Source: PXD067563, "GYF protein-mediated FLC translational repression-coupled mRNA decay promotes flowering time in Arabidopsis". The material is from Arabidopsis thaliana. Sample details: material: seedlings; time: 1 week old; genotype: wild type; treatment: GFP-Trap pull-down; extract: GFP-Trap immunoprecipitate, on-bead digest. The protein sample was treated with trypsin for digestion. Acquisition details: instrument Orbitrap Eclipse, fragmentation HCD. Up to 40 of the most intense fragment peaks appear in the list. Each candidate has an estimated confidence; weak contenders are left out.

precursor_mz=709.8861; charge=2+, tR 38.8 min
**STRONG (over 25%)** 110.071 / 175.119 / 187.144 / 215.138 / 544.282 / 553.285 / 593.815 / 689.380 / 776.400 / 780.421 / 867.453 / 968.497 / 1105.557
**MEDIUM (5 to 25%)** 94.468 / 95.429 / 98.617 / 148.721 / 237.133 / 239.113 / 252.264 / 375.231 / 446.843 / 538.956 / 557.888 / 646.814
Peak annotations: imm H at 110.07, y1 at 175.12, a2 at 187.14, b2 at 215.14, int(VH) at 237.13, int(HT) at 239.11, y3 at 375.23, y9-H2O++ at 544.28, y9++ at 553.29, y10-H2O++ at 593.82, y6 at 780.42, y7 at 867.45, y8 at 968.50, y9 at 1105.56
Proposed sequence: TIVHTSIYESLR
Probability correct: 99%
PTMs: none | Calculated monoisotopic mass: 1417.7565 Da | Precursor mass error: +0.8 ppm | Explained intensity: 77% | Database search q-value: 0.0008 | Observed mass: 1417.758 Da